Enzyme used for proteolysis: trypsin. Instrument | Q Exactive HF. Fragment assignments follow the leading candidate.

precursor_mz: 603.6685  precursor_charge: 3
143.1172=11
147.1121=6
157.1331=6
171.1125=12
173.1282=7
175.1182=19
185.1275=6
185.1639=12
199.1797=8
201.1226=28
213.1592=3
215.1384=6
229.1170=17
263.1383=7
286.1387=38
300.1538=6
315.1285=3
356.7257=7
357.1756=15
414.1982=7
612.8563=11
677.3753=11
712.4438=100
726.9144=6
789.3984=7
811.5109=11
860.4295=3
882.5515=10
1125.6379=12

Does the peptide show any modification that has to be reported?
No modification to report.

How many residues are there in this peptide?
The peptide has 18 residues.

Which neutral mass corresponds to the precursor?
The calculation (m/z − 1.00728) × 3 returns 1807.984 Da.

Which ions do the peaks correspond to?
y1	175.1182
y6	712.4438
y6(2+)	356.7257
y7	811.5109
y8	882.5515
y11	1125.6379
y12(2+)	612.8563
y13(2+)	677.3753
y14(2+)	726.9144
b3	286.1387
b4	357.1756
int AV-28	143.1172
int LA-28	157.1331
int AV	171.1125
int LA	185.1275
int DL-28	201.1226
int DL	229.1170
int DLA	300.1538
int GDAA	315.1285

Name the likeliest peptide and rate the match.
1. GDLAVEVGDAAVPALQKR: very high

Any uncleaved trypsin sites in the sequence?
1, on the C-terminal side of K17.

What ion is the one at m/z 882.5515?
m/z 882.5515 is identified as y8, representing the last 8 residues (AVPALQKR), charge 1+.

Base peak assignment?
At m/z 712.4438 the ion is y6, which denotes the last 6 residues (PALQKR), charge 1+.

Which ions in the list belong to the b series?
b3 and b4.